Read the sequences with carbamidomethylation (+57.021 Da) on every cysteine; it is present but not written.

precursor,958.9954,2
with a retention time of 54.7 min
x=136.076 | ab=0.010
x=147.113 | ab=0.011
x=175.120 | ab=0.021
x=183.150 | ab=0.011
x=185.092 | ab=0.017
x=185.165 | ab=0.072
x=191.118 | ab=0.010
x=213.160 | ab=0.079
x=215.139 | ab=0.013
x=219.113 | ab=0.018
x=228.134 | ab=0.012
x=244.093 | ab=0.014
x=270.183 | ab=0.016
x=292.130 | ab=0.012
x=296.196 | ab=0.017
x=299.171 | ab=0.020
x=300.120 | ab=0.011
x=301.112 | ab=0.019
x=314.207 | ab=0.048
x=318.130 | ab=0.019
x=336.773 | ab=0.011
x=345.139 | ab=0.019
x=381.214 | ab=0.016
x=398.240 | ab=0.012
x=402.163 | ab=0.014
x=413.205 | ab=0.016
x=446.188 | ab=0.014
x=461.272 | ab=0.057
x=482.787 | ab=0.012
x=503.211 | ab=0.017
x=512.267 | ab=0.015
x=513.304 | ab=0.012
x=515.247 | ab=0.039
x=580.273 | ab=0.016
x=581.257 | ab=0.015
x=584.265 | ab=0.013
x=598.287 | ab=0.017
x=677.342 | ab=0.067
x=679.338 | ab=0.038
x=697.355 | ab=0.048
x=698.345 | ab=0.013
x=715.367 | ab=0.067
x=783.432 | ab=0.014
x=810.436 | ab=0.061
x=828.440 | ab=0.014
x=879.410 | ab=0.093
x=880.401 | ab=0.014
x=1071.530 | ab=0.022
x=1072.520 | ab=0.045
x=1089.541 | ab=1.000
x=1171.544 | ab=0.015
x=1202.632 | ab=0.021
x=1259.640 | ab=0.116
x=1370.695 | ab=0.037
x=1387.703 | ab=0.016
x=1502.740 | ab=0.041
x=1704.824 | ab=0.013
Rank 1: VLTTDQGIPISDTDNSLK (0.99)
Chemical formula: C81H137N21O32; Mass error: +1.2 ppm; Bonds covered: 11 of 17; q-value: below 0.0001; Protein's organism: Myxococcus xanthus; Neutral mass: 1915.976 Da; Order not fixed by the main ion series: V1-L2, P9-I10, S11-D12, T13-D14, N15-L17
Peaks accounted for: 147.11 y_1 | 185.17 a_2 | 213.16 b_2 | 215.14 int. LT | 244.09 int. DQ | 296.20 b_3-H2O | 299.17 int. QGI | 300.12 int. TTD-H2O | 301.11 int. DQG | 314.21 b_3 | 318.13 int. TTD | 345.14 int. TDQ | 402.16 int. TDQG | 413.21 int. PISD | 446.19 int. TTDQ | 461.27 y_4 | 512.27 b_5-H2O | 677.34 y_6 | 697.36 b_7-H2O | 698.35 b_7-NH3 | 715.37 b_7 | 810.44 b_8-H2O | 828.44 b_8 | 879.41 y_8 | 1071.53 y_10-H2O | 1072.52 y_10-NH3 | 1089.54 y_10 | 1202.63 y_11 | 1259.64 y_12 | 1370.70 y_13-NH3 | 1387.70 y_13 | 1502.74 y_14 | 1704.82 y_16

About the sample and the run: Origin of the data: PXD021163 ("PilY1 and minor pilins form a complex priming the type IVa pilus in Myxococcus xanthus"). Organism: Myxococcus xanthus DK 1622. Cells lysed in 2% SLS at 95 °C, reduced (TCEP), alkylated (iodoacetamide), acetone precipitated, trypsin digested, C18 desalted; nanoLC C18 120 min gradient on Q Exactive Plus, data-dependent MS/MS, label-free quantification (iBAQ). Sample conditions: strain: DK1622 derivative. Enzymatic digestion was performed using trypsin.